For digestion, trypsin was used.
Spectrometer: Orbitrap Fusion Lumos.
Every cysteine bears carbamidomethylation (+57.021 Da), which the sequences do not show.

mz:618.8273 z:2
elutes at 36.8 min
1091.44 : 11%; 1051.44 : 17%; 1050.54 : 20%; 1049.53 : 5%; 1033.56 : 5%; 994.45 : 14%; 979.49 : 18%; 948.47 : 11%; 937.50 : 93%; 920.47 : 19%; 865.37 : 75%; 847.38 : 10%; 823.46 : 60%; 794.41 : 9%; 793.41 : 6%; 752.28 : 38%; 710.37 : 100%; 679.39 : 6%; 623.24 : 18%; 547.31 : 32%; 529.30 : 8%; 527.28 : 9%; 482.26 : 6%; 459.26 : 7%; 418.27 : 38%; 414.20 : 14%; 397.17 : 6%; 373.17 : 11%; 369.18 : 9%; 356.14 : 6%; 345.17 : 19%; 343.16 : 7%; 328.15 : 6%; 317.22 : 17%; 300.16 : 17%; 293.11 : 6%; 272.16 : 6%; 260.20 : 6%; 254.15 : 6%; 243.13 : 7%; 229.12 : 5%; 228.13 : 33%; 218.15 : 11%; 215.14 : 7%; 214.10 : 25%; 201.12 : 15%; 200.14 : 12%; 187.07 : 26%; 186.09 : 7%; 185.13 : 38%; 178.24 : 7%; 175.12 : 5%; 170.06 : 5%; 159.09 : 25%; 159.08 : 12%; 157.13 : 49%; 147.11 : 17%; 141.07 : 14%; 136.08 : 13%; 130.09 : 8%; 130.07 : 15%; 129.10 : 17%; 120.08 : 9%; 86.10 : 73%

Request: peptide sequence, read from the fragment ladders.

The 2+ precursor ion, m/z 618.8273, has neutral mass 1235.640 Da.

Here is the y series, read from the C-terminus and starting from water plus a proton (19.018):
y1 147.11: +128.09 = K
y2 260.20: +113.09 = L/I
y3 317.22: +57.02 = G
y4 418.27: +101.05 = T
y5 547.31: +129.04 = E
y6 710.37: +163.06 = Y
y7 823.46: +113.09 = L/I
y8 937.50: +114.04 = N
What is left from the last y ion to MH+: 299.15 = tentatively L/I + W, order unknown

b series from the N-terminal end, starting value H+ (1.007):
b? 187.07: +186.06 = tentatively W, or A + D, or E + G, order unknown
b? 300.16: +113.09 = L/I
b? 414.20: +114.04 = N
b? 527.28: +113.08 = L/I

Combined: [186.06 Da]LNLYETGLK. These steps give only the mass of each gap. Leu and Ile weigh the same, so both are written L.

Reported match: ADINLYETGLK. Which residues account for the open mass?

186.06: AD, 186.064 by calculation
Calculated mass 1235.640 Da; observed 1235.640 Da.

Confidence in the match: 99%
Peak labels:
* 710.37 = y6
* 937.50 = y8
* 86.10 = imm(L/I)
* 823.46 = y7
* 418.27 = y4
* 228.13 = int. IN
* 547.31 = y5
* 187.07 = b2
* 920.47 = y8-NH3
* 147.11 = y1
* 300.16 = b3
* 317.22 = y3
* 129.10 = y1-H2O
* 201.12 = int. DI-CO
* 414.20 = b4
* 136.08 = imm(Y)
* 200.14 = int. IN-CO
* 159.08 = a2
* 527.28 = b5
* 529.30 = y5-H2O
* 130.09 = y1-NH3
* 343.16 = int. DIN
* 260.20 = y2
* 397.17 = b4-NH3
* 272.16 = a3
* 293.11 = int. YE
* 1033.56 = y9-NH3
* 229.12 = int. DI